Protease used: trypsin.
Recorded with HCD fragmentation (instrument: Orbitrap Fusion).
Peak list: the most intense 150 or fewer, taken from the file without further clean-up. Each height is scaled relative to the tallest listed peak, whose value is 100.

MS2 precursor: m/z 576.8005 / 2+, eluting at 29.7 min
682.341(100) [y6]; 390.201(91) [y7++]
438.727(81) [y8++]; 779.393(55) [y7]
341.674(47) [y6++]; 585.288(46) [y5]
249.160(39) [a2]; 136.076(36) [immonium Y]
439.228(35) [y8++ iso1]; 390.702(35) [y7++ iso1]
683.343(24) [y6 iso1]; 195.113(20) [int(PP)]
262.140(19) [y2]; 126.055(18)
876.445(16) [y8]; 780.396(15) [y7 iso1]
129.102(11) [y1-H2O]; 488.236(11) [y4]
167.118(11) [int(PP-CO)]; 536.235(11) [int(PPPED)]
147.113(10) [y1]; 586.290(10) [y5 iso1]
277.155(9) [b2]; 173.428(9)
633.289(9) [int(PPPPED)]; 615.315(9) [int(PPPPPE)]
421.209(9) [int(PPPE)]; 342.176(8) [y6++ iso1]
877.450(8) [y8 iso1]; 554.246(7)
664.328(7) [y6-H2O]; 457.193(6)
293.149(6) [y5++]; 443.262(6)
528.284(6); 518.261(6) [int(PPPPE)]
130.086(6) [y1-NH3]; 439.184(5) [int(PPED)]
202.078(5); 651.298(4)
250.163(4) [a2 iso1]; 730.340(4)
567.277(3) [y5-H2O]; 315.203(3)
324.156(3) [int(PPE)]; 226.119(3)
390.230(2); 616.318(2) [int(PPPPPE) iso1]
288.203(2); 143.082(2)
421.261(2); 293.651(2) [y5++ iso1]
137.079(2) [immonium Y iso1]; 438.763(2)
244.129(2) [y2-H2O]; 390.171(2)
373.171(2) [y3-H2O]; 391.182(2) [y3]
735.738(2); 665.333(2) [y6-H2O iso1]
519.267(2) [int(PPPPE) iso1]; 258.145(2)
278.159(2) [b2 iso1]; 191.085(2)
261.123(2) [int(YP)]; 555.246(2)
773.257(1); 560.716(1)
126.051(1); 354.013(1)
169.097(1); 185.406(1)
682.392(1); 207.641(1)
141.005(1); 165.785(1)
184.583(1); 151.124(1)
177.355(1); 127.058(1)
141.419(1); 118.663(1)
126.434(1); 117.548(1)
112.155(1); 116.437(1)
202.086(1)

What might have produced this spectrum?
LYPPPPPEDK
Reliability: 99%

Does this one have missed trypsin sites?
It has none.

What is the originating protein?
Myosin heavy chain, fast skeletal muscle isoform X4 (LOC106600782, A0ABM3CJC1, Salmo salar), residues 625 to 634 (not unique: other genes encoding it, 7).

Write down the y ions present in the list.
y1, y2, y3, y4, y5, y6, y7 and y8.

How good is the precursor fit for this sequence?
Taking 576.8004 as the calculated m/z, the error equals +0.1 ppm.